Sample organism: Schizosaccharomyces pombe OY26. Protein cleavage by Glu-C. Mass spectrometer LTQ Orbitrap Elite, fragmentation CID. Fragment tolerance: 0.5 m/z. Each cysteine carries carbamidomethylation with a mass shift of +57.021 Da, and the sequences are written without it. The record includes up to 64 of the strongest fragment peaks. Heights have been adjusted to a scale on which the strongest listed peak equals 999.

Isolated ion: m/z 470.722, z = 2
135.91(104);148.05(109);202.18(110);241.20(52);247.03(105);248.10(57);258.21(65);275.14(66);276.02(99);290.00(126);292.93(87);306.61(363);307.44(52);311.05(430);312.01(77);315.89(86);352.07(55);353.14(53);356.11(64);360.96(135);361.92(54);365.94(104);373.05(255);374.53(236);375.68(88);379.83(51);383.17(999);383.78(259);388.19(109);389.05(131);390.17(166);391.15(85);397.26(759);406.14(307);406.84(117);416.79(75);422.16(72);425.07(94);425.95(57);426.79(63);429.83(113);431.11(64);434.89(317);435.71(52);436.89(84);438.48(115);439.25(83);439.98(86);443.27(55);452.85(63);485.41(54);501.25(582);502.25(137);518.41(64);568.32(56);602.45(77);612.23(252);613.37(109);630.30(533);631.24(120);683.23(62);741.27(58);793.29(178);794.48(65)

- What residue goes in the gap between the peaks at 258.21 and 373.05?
  The spacing comes out at 114.84. That corresponds to aspartate (D), residue mass 115.03.

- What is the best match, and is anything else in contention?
  1) TRDKEYE (almost certain, 99%)

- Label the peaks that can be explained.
  - b6++, 397.26
- b4, 501.25
- b5, 630.30
- y2, 311.05
- b3, 373.05
- b5-H2O, 612.23
- b6, 793.29
- b4 isotope, 502.25
- b5 isotope, 631.24
- b5-H2O isotope, 613.37
- y1, 148.05
- Imm-Y, 135.91
- y3, 439.98
- y3-H2O, 422.16
- b6 isotope, 794.48
- b2, 258.21
- b3-NH3, 356.11
- y5, 683.23
- y4, 568.32
- b2-NH3, 241.20

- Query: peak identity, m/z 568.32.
  The annotation at m/z 568.32 is y4, which stands for the last 4 residues (KEYE), charge 1+.